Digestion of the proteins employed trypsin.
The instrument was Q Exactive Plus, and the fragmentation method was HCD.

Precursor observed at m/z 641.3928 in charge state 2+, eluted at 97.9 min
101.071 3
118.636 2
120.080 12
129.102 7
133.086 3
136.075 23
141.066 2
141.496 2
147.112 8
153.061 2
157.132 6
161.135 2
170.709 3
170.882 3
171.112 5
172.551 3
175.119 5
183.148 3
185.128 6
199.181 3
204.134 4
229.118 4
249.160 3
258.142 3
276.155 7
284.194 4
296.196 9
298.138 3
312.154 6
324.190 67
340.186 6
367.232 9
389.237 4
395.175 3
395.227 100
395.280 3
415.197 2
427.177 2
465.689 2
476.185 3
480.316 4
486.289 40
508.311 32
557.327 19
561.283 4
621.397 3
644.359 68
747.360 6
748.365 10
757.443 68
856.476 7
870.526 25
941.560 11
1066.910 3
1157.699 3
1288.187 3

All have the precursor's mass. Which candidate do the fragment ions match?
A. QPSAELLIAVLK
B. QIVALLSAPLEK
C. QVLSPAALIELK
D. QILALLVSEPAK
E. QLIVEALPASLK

B: QIVALLSAPLEK. Series b and y, matched ions: 1 for A, 9 for B, 3 for C, 1 for D and 1 for E.

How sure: almost certain, 99%
Identified fragments:
101.071 a1
129.102 y1-H2O
147.112 y1
157.132 internal AL-CO
171.112 internal VA
185.128 internal AL
258.142 y2-H2O
276.155 y2
284.194 internal IVA
324.190 b3-NH3
340.186 internal PLE
389.237 y3
395.227 b4-NH3
486.289 y4
508.311 b5-NH3
557.327 y5
621.397 b6-NH3
644.359 y6
757.443 y7
870.526 y8
941.560 y9